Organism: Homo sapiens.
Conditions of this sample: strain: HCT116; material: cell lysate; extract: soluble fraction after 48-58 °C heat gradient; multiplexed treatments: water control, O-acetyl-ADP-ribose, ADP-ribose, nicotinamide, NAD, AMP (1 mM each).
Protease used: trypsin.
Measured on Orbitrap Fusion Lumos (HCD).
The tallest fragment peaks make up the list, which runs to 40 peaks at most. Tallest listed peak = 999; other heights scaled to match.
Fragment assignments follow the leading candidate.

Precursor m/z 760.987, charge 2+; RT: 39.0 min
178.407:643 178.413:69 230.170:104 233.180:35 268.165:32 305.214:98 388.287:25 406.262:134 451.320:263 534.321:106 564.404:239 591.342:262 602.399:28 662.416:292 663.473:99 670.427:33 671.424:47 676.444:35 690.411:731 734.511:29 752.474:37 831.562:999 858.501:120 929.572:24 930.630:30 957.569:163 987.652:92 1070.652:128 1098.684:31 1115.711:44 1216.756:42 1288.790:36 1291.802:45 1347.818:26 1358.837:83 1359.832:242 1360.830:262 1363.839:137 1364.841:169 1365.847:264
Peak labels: 451.32 = y1; 564.40 = y2; 663.47 = y3; 734.51 = y4; 831.56 = y5; 930.63 = y6; 987.65 = y7; 1115.71 = y8; 406.26 = b1; 534.32 = b2; 591.34 = b3; 690.41 = b4; 858.50 = b6; 957.57 = b7; 1070.65 = b8; 1098.68 = y8-NH3; 662.42 = a4; 929.57 = a7; 752.47 = precursor-NH3^2+; 268.17 = internal VPA; 305.21 = tag ion
What it could be:
1. (+304.21)-TQGVPAVLK(+304.21) (confident)
Modifications: a TMTpro tag on the N-terminus and a TMTpro tag on K9; Calculated mass: 1519.9583 Da; Bonds covered: 8 of 8; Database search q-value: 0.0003; Species: Homo sapiens; Neutral mass: 1519.959 Da